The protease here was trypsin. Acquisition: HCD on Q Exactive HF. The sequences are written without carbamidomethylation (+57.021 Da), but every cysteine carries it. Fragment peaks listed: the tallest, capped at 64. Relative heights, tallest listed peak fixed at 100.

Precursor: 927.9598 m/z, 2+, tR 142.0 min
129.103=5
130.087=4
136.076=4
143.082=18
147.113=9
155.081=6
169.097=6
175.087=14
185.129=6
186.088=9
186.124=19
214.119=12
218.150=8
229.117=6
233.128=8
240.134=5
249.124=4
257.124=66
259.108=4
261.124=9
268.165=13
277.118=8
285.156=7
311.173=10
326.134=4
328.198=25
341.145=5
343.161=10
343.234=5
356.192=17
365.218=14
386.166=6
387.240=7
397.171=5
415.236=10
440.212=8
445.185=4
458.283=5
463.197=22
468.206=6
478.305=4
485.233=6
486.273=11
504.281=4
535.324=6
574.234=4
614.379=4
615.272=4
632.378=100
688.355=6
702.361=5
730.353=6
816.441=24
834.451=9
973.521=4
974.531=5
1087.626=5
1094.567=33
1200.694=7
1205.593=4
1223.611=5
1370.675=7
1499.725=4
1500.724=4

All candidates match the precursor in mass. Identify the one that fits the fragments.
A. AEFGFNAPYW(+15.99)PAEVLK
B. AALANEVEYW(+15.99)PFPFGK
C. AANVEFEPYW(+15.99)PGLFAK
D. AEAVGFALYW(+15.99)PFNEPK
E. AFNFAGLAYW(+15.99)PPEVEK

C: AANVEFEPYW(+15.99)PGLFAK. The matched b and y ions number 1 for A, 2 for B, 15 for C, 1 for D and 2 for E.

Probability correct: 0.90
Peaks accounted for: y1 147.113, y2 218.150, y3 365.218, y4 478.305, y5 535.324, y6 632.378, y7 834.451, y9 1094.567, y10 1223.611, y11 1370.675, y12 1499.725, b2 143.082, b3 257.124, b4 356.192, b5 485.233, y1-H2O 129.103, y1-NH3 130.087, y10-H2O 1205.593, b5-NH3 468.206, b6-NH3 615.272, a4 328.198, internal PG 155.081, internal AN 186.088, internal NV-CO 186.124, internal NV 214.119, internal VE 229.117, internal PY-CO 233.128, internal EF-CO 249.124, internal EF-H2O 259.108, internal PY 261.124, internal PGL 268.165, internal EF 277.118, internal ANV 285.156, internal NVE 343.161, internal PGLF 415.236, internal PYW(+15.99) 463.197, internal PGLFA 486.273, internal PYW(+15.99)PGL 730.353, imm. Y 136.076, y12 13C 1500.724